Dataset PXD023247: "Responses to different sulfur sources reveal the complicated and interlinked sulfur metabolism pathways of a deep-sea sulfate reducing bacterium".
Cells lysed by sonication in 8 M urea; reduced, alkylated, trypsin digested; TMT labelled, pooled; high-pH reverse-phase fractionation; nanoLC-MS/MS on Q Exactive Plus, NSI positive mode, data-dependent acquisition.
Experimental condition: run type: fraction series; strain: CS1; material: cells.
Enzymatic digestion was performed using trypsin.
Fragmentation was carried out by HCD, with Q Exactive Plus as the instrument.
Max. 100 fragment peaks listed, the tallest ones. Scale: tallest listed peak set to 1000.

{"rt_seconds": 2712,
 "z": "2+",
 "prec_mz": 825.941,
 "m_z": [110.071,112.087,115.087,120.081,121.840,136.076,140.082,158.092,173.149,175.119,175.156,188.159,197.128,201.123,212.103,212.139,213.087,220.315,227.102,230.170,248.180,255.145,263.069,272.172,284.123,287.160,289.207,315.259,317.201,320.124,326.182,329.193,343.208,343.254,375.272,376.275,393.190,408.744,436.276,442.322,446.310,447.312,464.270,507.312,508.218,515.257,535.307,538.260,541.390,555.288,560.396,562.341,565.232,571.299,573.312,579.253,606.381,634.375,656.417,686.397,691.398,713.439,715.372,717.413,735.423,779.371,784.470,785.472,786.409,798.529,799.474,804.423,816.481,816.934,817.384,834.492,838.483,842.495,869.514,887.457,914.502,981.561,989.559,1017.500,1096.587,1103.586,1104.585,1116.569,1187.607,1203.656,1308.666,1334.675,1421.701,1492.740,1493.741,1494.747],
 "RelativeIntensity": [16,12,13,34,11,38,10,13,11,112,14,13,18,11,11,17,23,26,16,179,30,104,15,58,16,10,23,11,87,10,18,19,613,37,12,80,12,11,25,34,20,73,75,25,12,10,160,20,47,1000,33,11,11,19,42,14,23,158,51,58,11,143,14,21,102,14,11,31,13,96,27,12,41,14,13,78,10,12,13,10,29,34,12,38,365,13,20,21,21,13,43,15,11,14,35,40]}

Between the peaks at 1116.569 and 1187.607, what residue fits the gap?
The difference is 71.038, which corresponds to alanine (A), residue mass 71.037.

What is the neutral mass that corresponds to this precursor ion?
First m/z − 1.00728, then × 2: 1649.867 Da.

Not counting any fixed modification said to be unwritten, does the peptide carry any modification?
Yes, report a TMT 6/10/11-plex tag on the N-terminus.

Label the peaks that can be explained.
y1	175.119
y2	272.172
y3	343.208
y5	555.288
y7	817.384
y9	1017.500
y10	1116.569
y11	1187.607
y12	1334.675
b1	317.201
b2	464.270
b3	535.307
b4	634.375
b5	735.423
b6	834.492
b7	981.561
b8	1096.587
b10	1308.666
y1-NH3	158.092
y2-NH3	255.145
y3-NH3	326.182
y5-NH3	538.260
b5-H2O	717.413
b6-H2O	816.481
a1	289.207
a2	436.276
a3	507.312
a4	606.381
p-H2O^2	816.934
internal VT	201.123
internal DP	213.087
internal PDA	284.123
imm R-NH3	112.087
imm F	120.081
intact tag	230.170

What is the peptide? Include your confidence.
[TMT6plex]-SFAVTVFDPDAPR, probability 0.99

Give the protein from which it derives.
Kinase inhibitor (DQK91_21315, A0A6P1Z9Y5), residues 66 to 78.